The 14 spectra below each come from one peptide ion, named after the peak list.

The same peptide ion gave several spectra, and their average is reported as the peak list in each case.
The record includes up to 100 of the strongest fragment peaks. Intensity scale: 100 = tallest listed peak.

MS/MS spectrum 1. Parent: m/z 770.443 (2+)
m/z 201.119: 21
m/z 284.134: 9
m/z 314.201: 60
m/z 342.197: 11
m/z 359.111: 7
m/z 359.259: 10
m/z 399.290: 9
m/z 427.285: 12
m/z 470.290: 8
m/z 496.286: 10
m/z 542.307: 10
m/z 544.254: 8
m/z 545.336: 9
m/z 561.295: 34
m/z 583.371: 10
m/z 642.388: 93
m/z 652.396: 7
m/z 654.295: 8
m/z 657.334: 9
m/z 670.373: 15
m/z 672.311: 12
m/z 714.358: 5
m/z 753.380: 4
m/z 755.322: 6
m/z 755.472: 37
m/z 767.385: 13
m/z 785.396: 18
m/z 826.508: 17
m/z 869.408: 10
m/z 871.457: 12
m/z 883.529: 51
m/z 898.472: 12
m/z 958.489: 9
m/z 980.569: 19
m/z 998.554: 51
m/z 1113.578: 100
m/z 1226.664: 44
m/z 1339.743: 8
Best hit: SLLIDDGALPWIVK
Match confidence: very high, 99%
Modified residues: none | Molecular formula: C73H118N16O20 | Explained intensity: 81% | Order not shown by the fragments: S1-L2, I12-K14
Ion assignments: 201.12: b2+; 284.13: int PW; 314.20: b3+; 342.20: int LID; 359.11: int DDGA; 359.26: y3+; 399.29: a4+; 427.29: b4+; 496.29: int PWIV; 542.31: b5+; 545.34: y4+; 642.39: y5+; 657.33: b6+; 670.37: y12++; 714.36: b7+; 755.47: y6+; 767.39: b8-H2O+; 785.40: b8+; 826.51: y7+; 883.53: y8+; 898.47: b9+; 998.55: y9+; 1113.58: y10+; 1226.66: y11+; 1339.74: y12+

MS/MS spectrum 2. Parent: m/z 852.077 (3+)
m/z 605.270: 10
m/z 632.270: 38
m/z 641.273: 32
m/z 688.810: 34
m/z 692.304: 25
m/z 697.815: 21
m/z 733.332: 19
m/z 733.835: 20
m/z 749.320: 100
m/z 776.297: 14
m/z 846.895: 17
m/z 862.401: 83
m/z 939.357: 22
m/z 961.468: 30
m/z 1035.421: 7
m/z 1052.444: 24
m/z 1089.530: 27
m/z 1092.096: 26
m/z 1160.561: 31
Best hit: QQMIDC(+57.02)YIQTLAQVLGSEEEAK
Match confidence: high, 90%
Modified residues: carbamidomethylation on C6 | Molecular formula: C108H176N28O39S2 | Explained intensity: 65% | Order not shown by the fragments: Q1-C6, Q9-L11, E18-K22
Ion assignments: 605.27: y5+; 692.30: y6+; 749.32: y7+; 776.30: b6+; 862.40: y8+; 939.36: b7+; 961.47: y9+; 1035.42: b8-NH3+; 1052.44: b8+; 1089.53: y10+; 1160.56: y11+

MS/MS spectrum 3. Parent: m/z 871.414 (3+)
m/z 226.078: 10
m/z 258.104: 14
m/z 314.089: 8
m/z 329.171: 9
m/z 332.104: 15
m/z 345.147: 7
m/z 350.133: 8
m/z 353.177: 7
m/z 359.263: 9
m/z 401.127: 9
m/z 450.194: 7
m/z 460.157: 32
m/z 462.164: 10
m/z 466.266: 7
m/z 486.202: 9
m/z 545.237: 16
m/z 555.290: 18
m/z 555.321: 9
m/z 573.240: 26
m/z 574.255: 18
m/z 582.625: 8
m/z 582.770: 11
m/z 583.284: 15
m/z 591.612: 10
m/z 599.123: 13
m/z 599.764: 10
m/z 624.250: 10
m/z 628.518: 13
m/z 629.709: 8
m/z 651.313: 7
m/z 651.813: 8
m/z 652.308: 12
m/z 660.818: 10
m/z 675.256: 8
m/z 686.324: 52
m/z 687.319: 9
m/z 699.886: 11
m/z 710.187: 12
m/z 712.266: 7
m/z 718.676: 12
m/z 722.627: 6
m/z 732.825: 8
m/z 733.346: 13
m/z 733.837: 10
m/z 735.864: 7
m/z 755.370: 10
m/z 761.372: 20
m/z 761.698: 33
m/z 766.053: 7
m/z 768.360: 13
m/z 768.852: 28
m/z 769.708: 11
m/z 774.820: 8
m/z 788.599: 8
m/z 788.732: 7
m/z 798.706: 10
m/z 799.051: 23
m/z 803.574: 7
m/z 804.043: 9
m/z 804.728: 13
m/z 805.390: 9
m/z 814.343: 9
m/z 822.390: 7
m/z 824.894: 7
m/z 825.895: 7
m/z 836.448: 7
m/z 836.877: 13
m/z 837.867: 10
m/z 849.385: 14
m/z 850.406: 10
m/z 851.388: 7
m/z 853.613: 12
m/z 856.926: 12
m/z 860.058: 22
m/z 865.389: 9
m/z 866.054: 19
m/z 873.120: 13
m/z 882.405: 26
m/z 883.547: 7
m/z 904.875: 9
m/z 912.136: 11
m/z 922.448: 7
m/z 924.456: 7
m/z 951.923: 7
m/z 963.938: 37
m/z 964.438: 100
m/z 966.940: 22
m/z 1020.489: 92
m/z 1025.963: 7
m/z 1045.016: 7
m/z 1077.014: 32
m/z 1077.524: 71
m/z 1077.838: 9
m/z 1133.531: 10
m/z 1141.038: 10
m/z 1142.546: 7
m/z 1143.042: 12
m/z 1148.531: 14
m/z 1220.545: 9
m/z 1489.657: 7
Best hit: SDEQLLYDIAYHSHAGTYHHVR
Match confidence: very high, 99%
Modified residues: none | Molecular formula: C116H166N34O36 | Explained intensity: 47% | Order not shown by the fragments: S1-D2, A15-R22
Ion assignments: 258.10: int EQ; 314.09: b3-H2O+; 332.10: b3+; 460.16: b4+; 573.24: b5+; 574.26: y10-NH3++; 582.77: y10++; 651.31: y11++; 651.81: y11++ M+1; 652.31: y11++ M+2; 686.32: b6+; 687.32: b6+ M+1; 732.83: y12++; 768.36: b13++; 804.04: y20+++; 824.89: y14++; 836.88: b14++; 849.39: b7+; 851.39: y7-H2O+; 865.39: prec-H2O+++; 882.41: y15++; 922.45: y8-H2O+; 963.94: y16++; 964.44: b8+; 1020.49: y17++; 1077.01: y18++; 1077.52: b9+; 1141.04: y19++; 1148.53: b10+

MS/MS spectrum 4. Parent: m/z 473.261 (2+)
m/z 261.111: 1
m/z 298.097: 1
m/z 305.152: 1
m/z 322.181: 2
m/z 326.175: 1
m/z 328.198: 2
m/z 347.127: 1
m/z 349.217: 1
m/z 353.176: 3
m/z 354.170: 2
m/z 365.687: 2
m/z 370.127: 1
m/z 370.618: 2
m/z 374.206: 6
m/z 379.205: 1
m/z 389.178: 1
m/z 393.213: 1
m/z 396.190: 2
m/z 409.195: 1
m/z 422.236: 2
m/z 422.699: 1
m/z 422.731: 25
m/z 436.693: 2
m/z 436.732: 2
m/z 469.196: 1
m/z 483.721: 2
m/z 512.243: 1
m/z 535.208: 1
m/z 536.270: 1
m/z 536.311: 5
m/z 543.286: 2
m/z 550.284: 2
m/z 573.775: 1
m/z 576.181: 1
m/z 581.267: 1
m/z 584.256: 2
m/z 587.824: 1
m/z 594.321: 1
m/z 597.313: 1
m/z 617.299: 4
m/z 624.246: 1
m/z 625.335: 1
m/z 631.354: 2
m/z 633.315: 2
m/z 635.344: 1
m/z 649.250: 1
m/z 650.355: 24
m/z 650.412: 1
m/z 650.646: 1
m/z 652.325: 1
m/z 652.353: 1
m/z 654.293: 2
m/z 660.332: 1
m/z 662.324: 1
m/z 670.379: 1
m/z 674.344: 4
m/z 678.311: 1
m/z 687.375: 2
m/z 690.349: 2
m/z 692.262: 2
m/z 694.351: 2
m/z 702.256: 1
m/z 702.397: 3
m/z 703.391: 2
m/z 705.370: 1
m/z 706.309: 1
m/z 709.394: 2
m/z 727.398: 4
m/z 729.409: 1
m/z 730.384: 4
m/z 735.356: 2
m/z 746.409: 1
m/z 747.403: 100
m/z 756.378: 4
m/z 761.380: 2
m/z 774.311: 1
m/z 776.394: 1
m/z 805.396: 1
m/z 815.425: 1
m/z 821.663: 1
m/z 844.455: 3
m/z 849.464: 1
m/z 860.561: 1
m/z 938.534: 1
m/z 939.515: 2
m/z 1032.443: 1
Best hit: TPPNLTFR
Match confidence: very high, 99%
Modified residues: none | Molecular formula: C43H68N12O12 | Explained intensity: 59% | Order not shown by the fragments: L5-T6, F7-R8
Ion assignments: 305.15: y2-NH3+; 322.18: y2+; 374.21: y6++; 422.24: int PPNL; 422.73: y7++; 536.31: y4+; 650.36: y5+; 730.38: y6-NH3+; 747.40: y6+; 844.46: y7+

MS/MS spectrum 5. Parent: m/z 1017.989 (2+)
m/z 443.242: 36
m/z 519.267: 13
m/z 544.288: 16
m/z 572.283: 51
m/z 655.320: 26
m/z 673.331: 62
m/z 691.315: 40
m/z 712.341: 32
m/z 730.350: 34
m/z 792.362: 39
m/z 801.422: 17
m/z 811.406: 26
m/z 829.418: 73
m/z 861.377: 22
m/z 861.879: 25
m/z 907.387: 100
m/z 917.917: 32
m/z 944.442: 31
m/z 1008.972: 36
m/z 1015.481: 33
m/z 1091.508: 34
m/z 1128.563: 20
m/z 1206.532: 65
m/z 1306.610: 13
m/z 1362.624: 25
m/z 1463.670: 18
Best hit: SIIEETGVDAIDTGDDGTVK
Match confidence: very high, 99%
Modified residues: none | Molecular formula: C84H139N21O37 | Explained intensity: 99% | Order not shown by the fragments: S1-I2, G14-D15, D16-K20
Ion assignments: 443.24: b4+; 519.27: y5+; 544.29: a5+; 572.28: b5+; 655.32: b6-H2O+; 673.33: b6+; 691.32: y7+; 712.34: b7-H2O+; 730.35: b7+; 792.36: y8+; 801.42: a8+; 811.41: b8-H2O+; 829.42: b8+; 861.38: y17++; 861.88: y17++ M+1; 907.39: y9+; 917.92: y18++; 944.44: b9+; 1008.97: prec-H2O++; 1015.48: b10+; 1091.51: y11+; 1128.56: b11+; 1206.53: y12+; 1362.62: y14+; 1463.67: y15+

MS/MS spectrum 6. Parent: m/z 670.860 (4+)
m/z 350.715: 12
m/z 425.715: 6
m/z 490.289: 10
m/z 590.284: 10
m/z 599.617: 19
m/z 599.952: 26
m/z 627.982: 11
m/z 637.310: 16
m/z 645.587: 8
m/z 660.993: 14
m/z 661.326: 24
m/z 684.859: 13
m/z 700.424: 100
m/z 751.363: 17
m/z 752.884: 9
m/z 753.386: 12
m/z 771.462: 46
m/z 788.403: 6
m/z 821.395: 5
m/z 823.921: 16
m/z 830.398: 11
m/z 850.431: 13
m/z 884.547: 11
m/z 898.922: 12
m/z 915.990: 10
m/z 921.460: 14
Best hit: TPTHTAAAVALAAHDSSGHLAPLTITR
Match confidence: high, 90%
Modified residues: none | Molecular formula: C116H190N36O37 | Explained intensity: 92% | Order not shown by the fragments: P2-A8, H14-G18, P22-L23, T24-R27
Ion assignments: 350.72: y6++; 425.72: b9++; 490.29: y4+; 599.62: b19+++; 599.95: b19+++ M+1; 637.31: b20+++; 645.59: y26++++; 660.99: b21+++; 661.33: b21+++ M+1; 700.42: y6+; 751.36: b8+; 752.88: y14++; 753.39: y14++ M+1; 771.46: y7+; 788.40: y15++; 821.40: b18-H2O++; 823.92: y16++; 830.40: b18++; 850.43: b9+; 884.55: y8+; 898.92: b19++; 915.99: y18++; 921.46: b10+

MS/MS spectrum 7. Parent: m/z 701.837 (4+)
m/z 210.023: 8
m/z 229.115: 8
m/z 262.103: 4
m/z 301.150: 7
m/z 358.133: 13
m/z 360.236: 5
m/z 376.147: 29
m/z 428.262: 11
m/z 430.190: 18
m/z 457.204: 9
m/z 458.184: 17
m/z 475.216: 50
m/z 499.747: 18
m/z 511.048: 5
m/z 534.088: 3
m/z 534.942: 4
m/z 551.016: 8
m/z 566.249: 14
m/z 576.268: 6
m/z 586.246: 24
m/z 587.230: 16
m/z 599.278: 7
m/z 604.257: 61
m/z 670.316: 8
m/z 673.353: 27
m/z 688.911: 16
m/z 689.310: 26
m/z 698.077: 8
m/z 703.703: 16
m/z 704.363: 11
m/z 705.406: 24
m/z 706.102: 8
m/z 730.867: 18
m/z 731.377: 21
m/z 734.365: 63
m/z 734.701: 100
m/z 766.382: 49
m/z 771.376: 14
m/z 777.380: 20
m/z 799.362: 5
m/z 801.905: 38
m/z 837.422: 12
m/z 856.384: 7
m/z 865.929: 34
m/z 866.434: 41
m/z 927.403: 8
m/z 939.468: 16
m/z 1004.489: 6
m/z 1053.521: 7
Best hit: SSSNVEPPEFGAAADGDADRNMILGKR
Match confidence: high, 90%
Modified residues: none | Molecular formula: C116H186N36O43S | Explained intensity: 77% | Order not shown by the fragments: P7-E9, G16-L24, G25-R27
Ion assignments: 229.12: int VE; 262.10: b3+; 301.15: int SNV; 358.13: b4-H2O+; 360.24: y3+; 376.15: b4+; 430.19: int SNVE; 457.20: b5-H2O+; 458.18: b5-NH3+; 475.22: b5+; 534.94: y15+++; 576.27: a6+; 586.25: b6-H2O+; 587.23: b6-NH3+; 599.28: int PPEFGA; 604.26: b6+; 673.35: y12++; 730.87: y13++; 731.38: y13++ M+1; 734.37: y21+++; 734.70: y21+++ M+1; 766.38: y14++; 777.38: y22+++; 801.91: y15++; 837.42: y16++; 865.93: y17++; 866.43: y17++ M+1; 927.40: b9+; 939.47: y18++

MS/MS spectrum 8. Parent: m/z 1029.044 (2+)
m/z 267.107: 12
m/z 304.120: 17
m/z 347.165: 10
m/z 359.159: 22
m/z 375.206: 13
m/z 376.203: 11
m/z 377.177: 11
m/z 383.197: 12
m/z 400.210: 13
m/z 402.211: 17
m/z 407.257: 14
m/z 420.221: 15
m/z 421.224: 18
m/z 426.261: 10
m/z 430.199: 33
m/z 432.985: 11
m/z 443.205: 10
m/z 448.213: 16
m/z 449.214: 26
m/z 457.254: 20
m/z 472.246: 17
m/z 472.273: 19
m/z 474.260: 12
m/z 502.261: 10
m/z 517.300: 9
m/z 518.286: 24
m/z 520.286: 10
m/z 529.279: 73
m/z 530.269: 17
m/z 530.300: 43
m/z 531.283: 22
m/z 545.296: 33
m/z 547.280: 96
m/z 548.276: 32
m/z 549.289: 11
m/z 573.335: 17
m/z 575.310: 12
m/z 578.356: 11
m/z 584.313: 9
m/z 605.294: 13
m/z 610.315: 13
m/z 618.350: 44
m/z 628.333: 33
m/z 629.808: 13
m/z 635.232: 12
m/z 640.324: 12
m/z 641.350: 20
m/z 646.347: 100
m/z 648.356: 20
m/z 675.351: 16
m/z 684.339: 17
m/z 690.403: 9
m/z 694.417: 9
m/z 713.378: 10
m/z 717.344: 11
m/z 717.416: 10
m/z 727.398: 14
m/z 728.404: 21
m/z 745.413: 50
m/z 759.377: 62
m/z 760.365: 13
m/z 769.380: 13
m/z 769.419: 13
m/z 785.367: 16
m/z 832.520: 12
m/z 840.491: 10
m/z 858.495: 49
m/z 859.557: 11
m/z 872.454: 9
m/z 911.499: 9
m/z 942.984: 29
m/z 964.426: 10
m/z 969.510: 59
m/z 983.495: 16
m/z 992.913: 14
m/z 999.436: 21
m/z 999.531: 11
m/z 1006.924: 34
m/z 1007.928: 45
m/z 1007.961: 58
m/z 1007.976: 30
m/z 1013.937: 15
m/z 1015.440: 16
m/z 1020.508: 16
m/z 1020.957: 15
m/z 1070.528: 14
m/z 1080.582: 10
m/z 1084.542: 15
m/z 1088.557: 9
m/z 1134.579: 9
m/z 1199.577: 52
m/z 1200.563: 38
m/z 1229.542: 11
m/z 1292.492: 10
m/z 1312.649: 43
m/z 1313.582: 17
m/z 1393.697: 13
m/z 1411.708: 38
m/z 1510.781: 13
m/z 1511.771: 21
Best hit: TAFGAVVVIDDPLTEGPDLK
Match confidence: very high, 99%
Modified residues: none | Molecular formula: C93H149N21O31 | Explained intensity: 47% | Order not shown by the fragments: T1-A2, F3-G4, T14-G16, P17-K20
Ion assignments: 347.17: int AFGA; 377.18: b4+; 420.22: a5+; 430.20: b5-H2O+; 443.21: int VIDD; 448.21: b5+; 472.27: y4+; 547.28: b6+; 548.28: b6+ M+1; 549.29: b6+ M+2; 618.35: a7+; 628.33: b7-H2O+; 640.32: y6-H2O+; 646.35: b7+; 717.42: a8+; 727.40: b8-H2O+; 745.41: b8+; 759.38: y7+; 840.49: b9-H2O+; 858.50: b9+; 872.45: y8+; 942.98: y18++; 969.51: y9+; 1020.51: prec-NH3++; 1070.53: b11-H2O+; 1084.54: y10+; 1088.56: b11+; 1199.58: y11+; 1200.56: y11+ M+1; 1312.65: y12+; 1393.70: y13-H2O+; 1411.71: y13+; 1510.78: y14+; 1511.77: y14+ M+1

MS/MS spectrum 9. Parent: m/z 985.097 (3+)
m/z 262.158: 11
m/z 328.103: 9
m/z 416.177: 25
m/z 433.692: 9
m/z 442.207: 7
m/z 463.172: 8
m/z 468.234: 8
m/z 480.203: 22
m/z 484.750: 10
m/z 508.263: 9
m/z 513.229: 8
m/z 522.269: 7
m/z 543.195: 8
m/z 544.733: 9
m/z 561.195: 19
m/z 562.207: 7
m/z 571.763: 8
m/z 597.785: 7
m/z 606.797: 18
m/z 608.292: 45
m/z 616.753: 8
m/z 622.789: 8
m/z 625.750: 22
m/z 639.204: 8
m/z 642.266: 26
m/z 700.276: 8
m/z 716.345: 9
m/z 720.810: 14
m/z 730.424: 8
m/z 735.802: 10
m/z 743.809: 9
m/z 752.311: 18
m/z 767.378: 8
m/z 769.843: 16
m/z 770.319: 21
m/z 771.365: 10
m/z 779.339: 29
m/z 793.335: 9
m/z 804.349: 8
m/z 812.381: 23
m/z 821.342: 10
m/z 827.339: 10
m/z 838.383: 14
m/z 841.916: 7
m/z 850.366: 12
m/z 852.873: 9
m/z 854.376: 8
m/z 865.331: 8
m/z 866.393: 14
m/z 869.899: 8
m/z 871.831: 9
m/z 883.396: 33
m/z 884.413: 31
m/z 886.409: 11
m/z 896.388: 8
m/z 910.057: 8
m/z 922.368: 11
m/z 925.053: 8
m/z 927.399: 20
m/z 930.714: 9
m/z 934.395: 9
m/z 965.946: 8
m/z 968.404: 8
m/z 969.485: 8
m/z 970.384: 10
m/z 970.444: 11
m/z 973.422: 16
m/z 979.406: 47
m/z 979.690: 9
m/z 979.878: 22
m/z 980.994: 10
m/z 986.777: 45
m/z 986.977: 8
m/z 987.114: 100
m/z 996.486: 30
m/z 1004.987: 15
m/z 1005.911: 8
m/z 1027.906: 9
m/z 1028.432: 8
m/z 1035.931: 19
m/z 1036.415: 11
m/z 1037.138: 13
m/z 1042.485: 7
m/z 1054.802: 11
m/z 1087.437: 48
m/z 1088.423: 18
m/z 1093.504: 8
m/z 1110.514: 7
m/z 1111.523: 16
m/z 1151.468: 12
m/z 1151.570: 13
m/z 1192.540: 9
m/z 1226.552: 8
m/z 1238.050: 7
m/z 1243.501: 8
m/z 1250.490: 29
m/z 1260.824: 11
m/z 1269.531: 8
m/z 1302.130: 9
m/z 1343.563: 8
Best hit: QTDAPEQILNTC(+57.02)NAFYC(+57.02)DGFKPNSY
Match confidence: very high, 99%
Modified residues: carbamidomethylation on C12 and carbamidomethylation on C17 | Molecular formula: C128H185N33O44S2 | Explained intensity: 41% | Order not shown by the fragments: Q1-A4, C12-F15, G19-F20, P22-Y25
Ion assignments: 328.10: b3-NH3+; 416.18: b4+; 463.17: y4-NH3+; 468.23: int PEQI; 480.20: y4+; 513.23: b5+; 608.29: y5+; 616.75: y10-H2O++; 625.75: y10++; 642.27: b6+; 752.31: b7-H2O+; 770.32: b7+; 812.38: y7+; 866.39: b8-NH3+; 871.83: y14++; 883.40: b8+; 884.41: b8+ M+1; 922.37: y15++; 927.40: y8+; 970.38: y16-H2O++; 979.41: y16++; 996.49: b9+; 1035.93: y17++; 1087.44: y9+; 1088.42: y9+ M+1; 1093.50: b10-NH3+; 1110.51: b10+; 1250.49: y10+; 1269.53: y21++

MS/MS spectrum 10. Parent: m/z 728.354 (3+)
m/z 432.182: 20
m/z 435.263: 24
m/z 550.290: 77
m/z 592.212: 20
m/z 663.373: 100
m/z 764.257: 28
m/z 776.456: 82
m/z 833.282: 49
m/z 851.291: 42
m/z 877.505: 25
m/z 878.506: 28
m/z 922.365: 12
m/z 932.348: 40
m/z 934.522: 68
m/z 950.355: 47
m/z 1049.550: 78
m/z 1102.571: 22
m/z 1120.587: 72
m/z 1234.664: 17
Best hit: SLC(+57.02)AC(+57.02)GDSVIADGTLLDFLR
Match confidence: very high, 99%
Modified residues: carbamidomethylation on C3 and carbamidomethylation on C5 | Molecular formula: C92H151N25O32S2 | Explained intensity: 95% | Order not shown by the fragments: S1-A4, G6-D7, F18-R20
Ion assignments: 432.18: b4+; 435.26: y3+; 550.29: y4+; 592.21: b5+; 663.37: y5+; 764.26: b7+; 776.46: y6+; 833.28: b8-H2O+; 851.29: b8+; 877.51: y7+; 922.37: a9+; 932.35: b9-H2O+; 934.52: y8+; 950.36: b9+; 1049.55: y9+; 1102.57: y10-H2O+; 1120.59: y10+

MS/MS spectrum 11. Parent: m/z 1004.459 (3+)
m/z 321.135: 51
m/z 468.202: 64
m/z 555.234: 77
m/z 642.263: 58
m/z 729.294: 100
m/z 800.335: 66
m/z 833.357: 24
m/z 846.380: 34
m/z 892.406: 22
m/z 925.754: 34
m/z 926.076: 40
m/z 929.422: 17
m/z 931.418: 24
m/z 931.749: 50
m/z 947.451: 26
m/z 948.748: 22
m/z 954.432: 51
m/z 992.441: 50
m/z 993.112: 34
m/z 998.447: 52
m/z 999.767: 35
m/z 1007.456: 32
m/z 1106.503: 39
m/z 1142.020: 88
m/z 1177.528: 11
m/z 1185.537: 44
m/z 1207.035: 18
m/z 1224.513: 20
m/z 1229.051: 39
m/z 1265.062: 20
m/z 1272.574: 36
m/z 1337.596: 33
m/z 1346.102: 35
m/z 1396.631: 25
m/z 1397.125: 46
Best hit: QPSATNSFLTGNIDNEVGHTQASSSFTSN
Match confidence: high, 90%
Modified residues: none | Molecular formula: C125H191N37O50 | Explained intensity: 64% | Order not shown by the fragments: Q1-N6, S7-F8, L9-Q21, S28-N29
Ion assignments: 321.14: y3+; 468.20: y4+; 555.23: y5+; 642.26: y6+; 729.29: y7+; 800.34: y8+; 833.36: b8+; 929.42: b9-NH3+; 998.45: prec-H2O+++; 1106.50: b21++; 1142.02: b22++; 1185.54: b23++; 1207.04: y23++; 1229.05: b24++; 1272.57: b25++; 1337.60: b26-NH3++; 1346.10: b26++; 1396.63: b27++; 1397.13: b27++ M+1

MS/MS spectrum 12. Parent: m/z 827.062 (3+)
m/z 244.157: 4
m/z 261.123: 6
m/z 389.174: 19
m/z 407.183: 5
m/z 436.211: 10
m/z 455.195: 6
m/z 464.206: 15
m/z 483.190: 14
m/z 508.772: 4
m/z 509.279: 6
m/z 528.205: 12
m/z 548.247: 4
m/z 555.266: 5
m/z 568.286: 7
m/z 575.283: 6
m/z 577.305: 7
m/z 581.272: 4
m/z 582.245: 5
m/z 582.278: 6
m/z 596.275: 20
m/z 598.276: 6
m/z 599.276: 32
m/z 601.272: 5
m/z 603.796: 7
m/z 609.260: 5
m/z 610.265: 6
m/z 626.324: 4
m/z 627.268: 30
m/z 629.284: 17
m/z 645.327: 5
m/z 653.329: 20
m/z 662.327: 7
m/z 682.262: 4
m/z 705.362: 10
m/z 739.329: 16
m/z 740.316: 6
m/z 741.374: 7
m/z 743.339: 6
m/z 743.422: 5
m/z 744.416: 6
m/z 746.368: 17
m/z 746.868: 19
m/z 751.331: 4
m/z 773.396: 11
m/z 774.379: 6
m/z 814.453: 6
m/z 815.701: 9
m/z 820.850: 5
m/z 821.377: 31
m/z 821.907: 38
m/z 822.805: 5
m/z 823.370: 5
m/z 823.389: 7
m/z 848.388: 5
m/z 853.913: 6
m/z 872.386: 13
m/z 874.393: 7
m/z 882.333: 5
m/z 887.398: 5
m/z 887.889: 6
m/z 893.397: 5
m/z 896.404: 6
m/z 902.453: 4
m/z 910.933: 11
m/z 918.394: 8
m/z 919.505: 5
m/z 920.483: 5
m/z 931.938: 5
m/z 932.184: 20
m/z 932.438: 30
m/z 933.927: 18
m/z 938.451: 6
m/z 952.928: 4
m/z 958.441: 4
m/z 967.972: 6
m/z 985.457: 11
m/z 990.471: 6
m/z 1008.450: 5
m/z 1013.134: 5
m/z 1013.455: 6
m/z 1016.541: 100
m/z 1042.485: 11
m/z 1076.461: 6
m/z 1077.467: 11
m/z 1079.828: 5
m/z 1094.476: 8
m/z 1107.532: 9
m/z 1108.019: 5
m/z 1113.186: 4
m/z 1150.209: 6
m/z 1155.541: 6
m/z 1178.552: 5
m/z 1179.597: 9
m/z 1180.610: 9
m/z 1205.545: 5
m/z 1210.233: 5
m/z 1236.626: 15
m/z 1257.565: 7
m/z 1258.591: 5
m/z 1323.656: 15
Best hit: QHSFLFEIGYPEIEDNC(+57.02)KPR
Match confidence: high, 90%
Modified residues: carbamidomethylation on C17 | Molecular formula: C111H163N29O34S | Explained intensity: 21% | Order not shown by the fragments: Q1-H2, S3-F4, F6-I8, G9-Y10, P11-I13, E14-R20
Ion assignments: 436.21: b7-H2O++; 483.19: b4-NH3+; 596.28: b5-NH3+; 629.28: y10++; 739.33: y12++; 743.34: b6-NH3+; 821.38: prec-NH3+++; 872.39: b7-NH3+; 918.39: y7+; 933.93: y15++; 985.46: b8-NH3+; 990.47: y16++; 1013.46: y8-H2O+; 1042.49: b9-NH3+; 1107.53: y18++; 1108.02: y18++ M+1; 1205.55: b10-NH3+; 1257.57: y10+

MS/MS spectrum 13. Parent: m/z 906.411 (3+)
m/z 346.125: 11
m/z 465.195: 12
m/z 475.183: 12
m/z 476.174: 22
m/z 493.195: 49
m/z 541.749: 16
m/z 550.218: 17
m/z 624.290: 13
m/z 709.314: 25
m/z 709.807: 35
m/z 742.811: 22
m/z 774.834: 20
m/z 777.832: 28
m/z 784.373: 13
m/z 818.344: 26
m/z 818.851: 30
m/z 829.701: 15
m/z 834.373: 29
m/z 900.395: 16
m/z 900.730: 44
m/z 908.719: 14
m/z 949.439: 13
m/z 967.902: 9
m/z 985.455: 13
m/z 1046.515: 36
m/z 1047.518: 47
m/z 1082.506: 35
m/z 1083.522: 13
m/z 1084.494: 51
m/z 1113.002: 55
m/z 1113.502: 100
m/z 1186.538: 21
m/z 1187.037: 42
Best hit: SSGNFGPSSATSHLSMSPAMSLEGSYK
Match confidence: high, 90%
Modified residues: none | Molecular formula: C114H177N31O42S2 | Explained intensity: 73% | Order not shown by the fragments: S1-N4, P7-S15, A19-M20, S21-K27
Ion assignments: 346.13: b4+; 475.18: b5-H2O+; 476.17: b5-NH3+; 493.20: b5+; 541.75: y10++; 550.22: b6+; 709.31: b15++; 709.81: b15++ M+1; 774.83: b16++; 818.34: b17++; 818.85: b17++ M+1; 900.40: prec-H2O+++; 900.73: prec-NH3+++; 967.90: b20++; 985.46: y9+; 1082.51: y10+; 1083.52: y10+ M+1; 1084.49: y21++; 1113.00: y22++; 1113.50: y22++ M+1; 1186.54: y23++; 1187.04: y23++ M+1

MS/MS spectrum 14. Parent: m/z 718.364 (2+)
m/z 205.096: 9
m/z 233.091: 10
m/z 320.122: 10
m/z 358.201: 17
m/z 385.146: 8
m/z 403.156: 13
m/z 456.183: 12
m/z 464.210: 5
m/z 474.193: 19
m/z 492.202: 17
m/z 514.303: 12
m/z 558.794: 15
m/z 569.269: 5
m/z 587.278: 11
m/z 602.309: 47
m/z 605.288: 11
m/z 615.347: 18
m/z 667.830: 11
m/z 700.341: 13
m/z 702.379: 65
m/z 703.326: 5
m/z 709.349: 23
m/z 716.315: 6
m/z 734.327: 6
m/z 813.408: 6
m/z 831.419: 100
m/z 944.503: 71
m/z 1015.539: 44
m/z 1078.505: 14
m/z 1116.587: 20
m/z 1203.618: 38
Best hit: TMSTALESTRPGGK
Match confidence: very high, 99%
Modified residues: none | Molecular formula: C58H102N18O22S | Explained intensity: 93% | Order not shown by the fragments: P11-K14
Ion assignments: 205.10: a2+; 233.09: b2+; 320.12: b3+; 358.20: y4+; 403.16: b4-H2O+; 464.21: a5+; 474.19: b5-H2O+; 492.20: b5+; 514.30: y5+; 558.79: y11++; 587.28: b6-H2O+; 602.31: y12++; 605.29: b6+; 615.35: y6+; 667.83: y13++; 702.38: y7+; 709.35: prec-H2O++; 716.32: b7-H2O+; 734.33: b7+; 813.41: y8-H2O+; 831.42: y8+; 944.50: y9+; 1015.54: y10+; 1078.51: b10+; 1116.59: y11+; 1203.62: y12+

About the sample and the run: The material is from Zea mays. Fragmentation: CID.